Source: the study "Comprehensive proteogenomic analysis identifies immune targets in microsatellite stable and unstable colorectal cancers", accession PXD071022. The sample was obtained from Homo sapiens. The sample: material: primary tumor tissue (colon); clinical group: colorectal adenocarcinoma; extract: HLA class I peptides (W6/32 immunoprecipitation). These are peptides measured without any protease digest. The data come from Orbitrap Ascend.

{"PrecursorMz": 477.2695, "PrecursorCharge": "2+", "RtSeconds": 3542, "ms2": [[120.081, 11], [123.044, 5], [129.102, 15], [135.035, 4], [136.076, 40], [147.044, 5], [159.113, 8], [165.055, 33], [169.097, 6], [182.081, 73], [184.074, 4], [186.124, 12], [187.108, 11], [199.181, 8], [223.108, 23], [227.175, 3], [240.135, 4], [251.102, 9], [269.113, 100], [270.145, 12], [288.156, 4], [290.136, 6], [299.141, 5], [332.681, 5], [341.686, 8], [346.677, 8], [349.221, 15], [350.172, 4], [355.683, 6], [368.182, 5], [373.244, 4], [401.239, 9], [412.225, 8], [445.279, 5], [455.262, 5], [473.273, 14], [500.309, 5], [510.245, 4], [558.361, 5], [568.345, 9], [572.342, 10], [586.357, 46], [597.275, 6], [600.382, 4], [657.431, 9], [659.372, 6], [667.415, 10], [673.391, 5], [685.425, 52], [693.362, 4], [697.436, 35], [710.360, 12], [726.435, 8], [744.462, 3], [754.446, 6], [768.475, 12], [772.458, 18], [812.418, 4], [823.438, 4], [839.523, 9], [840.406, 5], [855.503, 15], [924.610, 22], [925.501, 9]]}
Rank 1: GKSSLIVSY (confident, 98%)
Formula: C43H72N10O14 | Calculated mass: 952.5229 Da | Bond coverage: 5 of 8 | Taxon: Homo sapiens | Order not fixed by the main ion series: G1-K2, S3-L5
Peaks accounted for: y1 182.081; y2 269.113; y3 368.182; b2 186.124; b5 473.273; b6 586.357; b7 685.425; b8 772.458; y2-H2O 251.102; y3-H2O 350.172; b2-NH3 169.097; b5-H2O 455.262; b6-H2O 568.345; b7-H2O 667.415; b8-H2O 754.446; a5 445.279; a6 558.361; a7 657.431; a8 744.462; int VS-CO 159.113; int VS 187.108; int LI-CO 199.181; int LI 227.175; int SSL-H2O 270.145; int SSL 288.156; int SSLI 401.239; Y immonium 136.076